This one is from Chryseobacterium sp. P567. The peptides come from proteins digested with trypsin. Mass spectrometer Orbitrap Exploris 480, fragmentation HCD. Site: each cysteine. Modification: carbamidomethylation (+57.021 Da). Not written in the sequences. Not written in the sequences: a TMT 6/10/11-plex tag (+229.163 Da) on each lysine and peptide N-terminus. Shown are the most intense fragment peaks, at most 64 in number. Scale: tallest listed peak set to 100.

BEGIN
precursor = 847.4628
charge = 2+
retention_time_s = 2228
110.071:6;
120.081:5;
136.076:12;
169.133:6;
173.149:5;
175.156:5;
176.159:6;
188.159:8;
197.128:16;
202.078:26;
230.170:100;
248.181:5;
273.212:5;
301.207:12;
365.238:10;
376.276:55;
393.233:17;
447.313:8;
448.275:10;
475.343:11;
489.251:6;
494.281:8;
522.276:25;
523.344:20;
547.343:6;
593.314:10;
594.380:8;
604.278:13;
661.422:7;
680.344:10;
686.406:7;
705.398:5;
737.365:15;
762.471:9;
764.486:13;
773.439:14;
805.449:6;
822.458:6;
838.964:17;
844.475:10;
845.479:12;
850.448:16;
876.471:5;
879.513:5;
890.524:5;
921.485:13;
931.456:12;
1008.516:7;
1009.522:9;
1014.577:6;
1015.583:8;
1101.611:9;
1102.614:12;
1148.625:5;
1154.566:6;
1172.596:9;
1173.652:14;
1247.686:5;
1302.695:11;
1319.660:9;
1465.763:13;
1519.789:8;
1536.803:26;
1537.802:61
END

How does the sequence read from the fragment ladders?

The precursor m/z of 847.4628 at charge 2+ translates to a neutral mass of 1692.911 Da.

y ladder (C-terminus first), start = water + proton (19.018):
y1 376.276: +357.258 = K(+229.16)
y2 523.344: +147.068 = F
y3 686.406: +163.062 = Y
y4 773.439: +87.033 = S
y5 844.475: +71.036 = A
y7 1014.577: +170.102 = a gap consistent with A + V, or G + L/I
y8 1101.611: +87.034 = S
The gap from the last y ion to the whole peptide (MH+) is 592.31, which corresponds to a gap of unknown composition

b ions: N-terminus first, starting mass one proton (1.007):
b1 393.233: +392.226 = Y with the terminal +229.16
b2 522.276: +129.043 = E
b3 593.314: +71.038 = A
b4 680.344: +87.030 = S
b5 737.365: +57.021 = G
b6 850.448: +113.083 = L/I
b7 921.485: +71.037 = A
b8 1008.516: +87.031 = S
Last b ion to whole peptide (MH+, less water): 667.39 = a gap of unknown composition

Matched to YEASGLASYFK, 1692.913 Da calc. The masses do not tell L from I, so that choice is not read from the ladders.

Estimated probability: 99%
Ions assigned: immonium F at 120.08, immonium Y at 136.08, intact tag at 230.17, a1 at 365.24, y1 at 376.28, b1 at 393.23, a2 at 494.28, b2 at 522.28, y2 at 523.34, b3 at 593.31, b4 at 680.34, y3 at 686.41, b5 at 737.37, y4 at 773.44, a6 at 822.46, y5 at 844.48, b6 at 850.45, b7 at 921.49, b8 at 1008.52, b8 iso1 at 1009.52, y7 at 1014.58, y7 iso1 at 1015.58, y8 at 1101.61, y8 iso1 at 1102.61